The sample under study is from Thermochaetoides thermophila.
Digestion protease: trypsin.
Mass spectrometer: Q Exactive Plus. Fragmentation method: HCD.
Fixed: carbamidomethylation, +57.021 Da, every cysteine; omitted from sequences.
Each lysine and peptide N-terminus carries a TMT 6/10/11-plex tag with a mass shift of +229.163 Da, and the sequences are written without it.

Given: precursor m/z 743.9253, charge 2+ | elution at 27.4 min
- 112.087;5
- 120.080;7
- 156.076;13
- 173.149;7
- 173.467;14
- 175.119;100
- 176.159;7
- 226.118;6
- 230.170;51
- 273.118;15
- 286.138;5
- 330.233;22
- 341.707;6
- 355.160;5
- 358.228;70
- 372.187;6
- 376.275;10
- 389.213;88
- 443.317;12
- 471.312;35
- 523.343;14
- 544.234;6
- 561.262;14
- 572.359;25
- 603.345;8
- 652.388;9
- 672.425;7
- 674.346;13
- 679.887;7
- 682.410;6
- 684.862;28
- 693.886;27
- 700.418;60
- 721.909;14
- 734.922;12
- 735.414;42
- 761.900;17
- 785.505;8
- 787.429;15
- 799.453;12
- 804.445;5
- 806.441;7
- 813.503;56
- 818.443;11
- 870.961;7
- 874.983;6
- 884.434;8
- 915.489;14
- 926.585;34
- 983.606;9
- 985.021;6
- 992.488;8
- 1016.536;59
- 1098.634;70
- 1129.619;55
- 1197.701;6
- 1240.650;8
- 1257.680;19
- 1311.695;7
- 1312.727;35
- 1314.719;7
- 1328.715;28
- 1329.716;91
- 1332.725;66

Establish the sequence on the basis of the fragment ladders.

The precursor at m/z 743.9253, charge 2+, has a neutral mass of 1485.836 Da.

Here is the y series, read from the C-terminus and starting from water plus a proton (19.018):
y1 175.119: +156.101 = R
y3 389.213: +214.094 = perhaps D + V (order unknown)
y5 561.262: +172.049 = perhaps D + G (order unknown)
y6 674.346: +113.084 = L/I
y7 787.429: +113.083 = L/I
y8 915.489: +128.060 = Q
y9 1016.536: +101.047 = T
y10 1129.619: +113.083 = L/I
From the last y ion up to MH+: 357.22 = Q with the terminal +229.16

b series, read from the N-terminus, starting from a proton (1.007):
b1 358.228: +357.221 = Q with the terminal +229.16
b2 471.312: +113.084 = L/I
b3 572.359: +101.047 = T
b4 700.418: +128.059 = Q
b5 813.503: +113.085 = L/I
b6 926.585: +113.082 = L/I
b7 983.606: +57.021 = G
b8 1098.634: +115.028 = D
b9 1197.701: +99.067 = V
b10 1312.727: +115.026 = D
Spacing between the final b ion and MH+ minus water: 156.11 = R

Peptide: QITQLLGDVDR | calculated mass: 1485.835 Da. The ladders do not distinguish L from I.

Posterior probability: 99%
Fragment assignments: 175.12 (y1) | 389.21 (y3) | 1098.63 (b8) | 358.23 (b1) | 700.42 (b4) | 1016.54 (y9) | 813.50 (b5) | 1129.62 (y10) | 230.17 (intact tag) | 735.41 (precursor-NH3++) | 1312.73 (b10) | 471.31 (b2) | 926.59 (b6) | 572.36 (b3) | 330.23 (a1) | 787.43 (y7) | 273.12 (y2-NH3) | 561.26 (y5) | 915.49 (y8) | 674.35 (y6) | 734.92 (precursor-H2O++) | 443.32 (a2) | 983.61 (b7) | 785.51 (a5) | 672.43 (a4) | 1197.70 (b9) | 682.41 (b4-H2O) | 372.19 (y3-NH3) | 544.23 (y5-NH3) | 286.14 (internal LGD) | 112.09 (imm R-NH3)